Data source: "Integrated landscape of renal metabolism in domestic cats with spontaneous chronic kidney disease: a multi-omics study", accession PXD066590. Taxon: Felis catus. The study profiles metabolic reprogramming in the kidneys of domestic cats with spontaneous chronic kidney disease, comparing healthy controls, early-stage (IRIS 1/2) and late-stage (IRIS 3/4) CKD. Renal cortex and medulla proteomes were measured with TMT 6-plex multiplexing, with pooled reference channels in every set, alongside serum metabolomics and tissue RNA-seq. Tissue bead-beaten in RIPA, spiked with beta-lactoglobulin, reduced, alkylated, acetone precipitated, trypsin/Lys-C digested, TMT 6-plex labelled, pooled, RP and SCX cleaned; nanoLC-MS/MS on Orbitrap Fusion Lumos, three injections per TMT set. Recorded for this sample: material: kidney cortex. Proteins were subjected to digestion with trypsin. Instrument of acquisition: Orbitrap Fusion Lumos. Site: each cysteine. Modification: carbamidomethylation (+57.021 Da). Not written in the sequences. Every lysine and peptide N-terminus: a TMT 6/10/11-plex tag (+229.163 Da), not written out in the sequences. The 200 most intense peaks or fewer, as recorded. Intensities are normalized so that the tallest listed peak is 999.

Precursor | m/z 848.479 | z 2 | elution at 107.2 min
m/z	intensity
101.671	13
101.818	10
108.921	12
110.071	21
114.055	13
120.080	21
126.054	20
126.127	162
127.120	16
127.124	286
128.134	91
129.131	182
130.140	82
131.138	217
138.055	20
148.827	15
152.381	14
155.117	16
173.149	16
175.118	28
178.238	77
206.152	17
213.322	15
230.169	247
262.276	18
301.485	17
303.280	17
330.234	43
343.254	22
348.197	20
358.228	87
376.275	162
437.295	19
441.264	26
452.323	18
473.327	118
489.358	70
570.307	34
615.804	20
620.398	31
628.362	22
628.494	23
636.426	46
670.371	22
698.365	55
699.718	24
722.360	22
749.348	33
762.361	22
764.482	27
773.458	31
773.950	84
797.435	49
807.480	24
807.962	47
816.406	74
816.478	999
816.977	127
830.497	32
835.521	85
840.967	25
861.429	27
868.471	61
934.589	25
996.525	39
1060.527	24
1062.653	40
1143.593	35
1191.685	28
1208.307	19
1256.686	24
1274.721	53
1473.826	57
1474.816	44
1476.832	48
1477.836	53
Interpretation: QM(ox)EQVAQFLK
Certainty: confident
Mods: oxidation on M2
Theoretical neutral mass: 1694.9431 Da
Matched intensity: 73%
Bond coverage: 9 of 9
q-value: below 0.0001
Protein match: Transgelin (TAGLN, A0ABI8ADB1)
Residues: 119-128
Taxon: Felis catus
Measured neutral mass: 1694.943 Da
Residues the ladder does not order: none
Ions assigned:
- imm F, 120.080
- tag reporter, 126.127
- tag reporter, 127.120
- tag reporter, 127.124
- tag reporter, 128.134
- tag reporter, 129.131
- tag reporter, 130.140
- tag reporter, 131.138
- tag ion, 230.169
- a1, 330.234
- b1, 358.228
- y1, 376.275
- b2-CH4SO, 441.264
- y2, 489.358
- b3-CH4SO, 570.307
- y3, 636.426
- b4-CH4SO, 698.365
- b4, 762.361
- y4, 764.482
- b5-CH4SO, 797.435
- parent-CH4SO++, 816.478
- parent-CH4SO++ 13C, 816.977
- y5, 835.521
- b5, 861.429
- b6-CH4SO, 868.471
- y6, 934.589
- b7-CH4SO, 996.525
- b7, 1060.527
- y7, 1062.653
- b8-CH4SO, 1143.593
- y8, 1191.685
- b9-CH4SO, 1256.686
- y9-CH4SO, 1274.721